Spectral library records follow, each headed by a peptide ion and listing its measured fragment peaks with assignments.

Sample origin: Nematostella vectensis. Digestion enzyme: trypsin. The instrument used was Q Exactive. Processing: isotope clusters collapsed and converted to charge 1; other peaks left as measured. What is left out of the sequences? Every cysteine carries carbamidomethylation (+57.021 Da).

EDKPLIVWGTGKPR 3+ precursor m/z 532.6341
110.071	161	?
120.081	237	?
127.087	111	?
129.102	694	?
130.065	119	?
136.076	182	?
147.113	94	?
157.097	67	?
159.092	772	Imm-W
171.077	176	?
173.129	370	?
175.090	67	?
175.120	148	y1
183.149	169	int. PL-CO
187.087	71	b3++
199.180	150	int. LI-CO
201.123	223	?
203.085	87	?
205.100	105	?
211.145	248	int. PL
219.080	128	?
227.176	104	int. LI
233.095	77	?
247.074	168	?
272.172	832	y2
279.672	75	y5++
308.182	142	y6++
324.226	133	int. PLI
378.179	92	?
392.710	128	y7-NH3++
419.124	86	?
423.298	97	int. PLIV
431.750	152	?
450.756	77	y8++
457.287	209	y4
478.747	121	?
558.338	200	y5
565.296	150	b5-H2O
615.357	987	y6
615.815	87	?
618.258	123	?
635.373	100	?
678.384	362	b6-H2O
689.304	207	?
696.399	140	b6
703.337	75	?
719.368	76	?
749.422	126	?
750.392	96	?
777.444	177	b7-H2O
778.458	72	?
783.428	68	y7-H2O
795.462	124	b7
801.436	999	y7
820.348	120	?
832.451	76	?
836.460	112	?
852.402	208	?
862.500	186	?
863.472	118	?
900.498	199	y8
974.499	440	?
1062.615	504	?
1223.724	244	y11
Assignment confidence: confident

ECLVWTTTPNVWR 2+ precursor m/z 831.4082
120.081	344	?
126.055	96	?
129.065	50	?
129.102	107	?
136.076	201	?
143.118	81	?
147.113	53	?
171.113	113	?
173.129	48	?
175.119	119	y1
183.149	99	?
195.113	63	?
199.180	167	?
201.124	68	?
211.144	67	?
227.175	154	?
272.070	172	b2-H2O
274.188	53	?
290.080	253	b2
294.144	57	?
296.197	218	?
310.175	71	?
312.155	125	?
314.207	116	?
318.181	125	?
334.140	186	?
350.134	67	?
357.158	87	?
385.154	286	b3-H2O
403.165	353	b3
403.228	50	?
484.221	56	b4-H2O
502.233	84	b4
504.245	78	?
518.255	64	?
617.327	95	?
671.364	188	y5
772.411	105	y6
860.957	48	?
873.458	230	y7
909.436	56	?
914.494	999	?
974.505	456	y8
1025.519	65	?
1043.536	257	?
1095.531	72	?
1142.574	67	y9-H2O
1156.616	57	?
1157.630	72	?
1160.584	798	y9
1259.652	172	y10
1272.652	186	?
1342.687	90	?
1491.746	194	?
1526.796	112	?
1607.809	69	?
1721.894	83	?
1738.914	128	?
1818.937	92	?
1835.963	666	?
1915.993	64	?
1933.017	464	?
2013.041	72	?
2030.068	582	?
Assignment confidence: confident

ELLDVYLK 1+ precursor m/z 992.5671
147.112	86	y1
171.113	142	?
181.097	235	?
185.091	69	?
199.108	292	?
203.139	126	?
215.139	88	a2
229.119	72	?
235.143	135	?
243.134	67	b2
260.197	209	y2
263.139	210	?
294.181	202	?
312.190	125	?
342.203	144	?
375.224	386	?
392.181	545	?
401.241	674	?
414.238	91	?
453.235	89	b4-H2O
455.283	72	?
471.248	224	b4
477.271	112	?
488.307	282	?
505.266	562	?
506.255	73	?
529.240	210	?
561.303	101	?
584.313	71	?
590.362	68	?
599.326	159	?
601.391	290	?
602.289	98	?
604.310	169	?
618.350	241	?
620.293	142	?
642.323	165	?
712.403	226	?
715.369	72	b6-H2O
718.299	67	?
730.436	212	?
733.376	999	b6
736.306	117	?
743.373	88	?
801.448	409	?
846.462	198	b7
859.477	87	?
860.473	116	?
902.468	85	?
932.430	124	?
948.516	181	?
949.508	242	?
974.498	182	?
975.482	202	?
1056.544	192	?
1208.534	102	?
1267.579	91	?
1424.610	68	?
1481.649	68	?
1538.663	132	?
1554.706	79	?
1564.674	108	?
1582.682	486	?
1584.705	104	?
Assignment confidence: fairly confident